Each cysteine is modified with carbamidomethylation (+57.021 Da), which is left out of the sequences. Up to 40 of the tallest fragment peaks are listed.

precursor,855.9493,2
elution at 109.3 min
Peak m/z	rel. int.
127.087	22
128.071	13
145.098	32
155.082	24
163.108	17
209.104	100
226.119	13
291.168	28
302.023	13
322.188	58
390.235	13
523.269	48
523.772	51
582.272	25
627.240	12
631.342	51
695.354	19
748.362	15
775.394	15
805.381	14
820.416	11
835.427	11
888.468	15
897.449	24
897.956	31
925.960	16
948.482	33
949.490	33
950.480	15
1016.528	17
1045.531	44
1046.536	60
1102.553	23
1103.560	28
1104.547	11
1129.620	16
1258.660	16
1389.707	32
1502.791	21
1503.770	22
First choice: AHIMEIQLNGGTVAEK
How sure: firm, 99%
Modifications: none; Formula: C73H123N21O24S; Mass error: +4.1 ppm; Share of listed intensity explained: 32%; Cleavages seen: 8 of 15; From protein: Ribosomal protein uL3-like (RPL3L, Q92901); Species: Homo sapiens; Observed mass: 1709.884 Da; Residues whose order the peaks leave open: N9-K16
Annotated peaks: 209.10 is b2 | 322.19 is b3 | 582.27 is b5 | 695.35 is b6 | 775.39 is y8 | 820.42 is y15++ | 888.47 is y9 | 1016.53 is y10 | 1129.62 is y11 | 1258.66 is y12 | 1389.71 is y13 | 1502.79 is y14

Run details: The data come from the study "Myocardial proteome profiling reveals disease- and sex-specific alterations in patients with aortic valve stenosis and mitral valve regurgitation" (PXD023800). In terms of species, the sample is from Homo sapiens. The digest was prepared with trypsin. Fragmentation was done with HCD.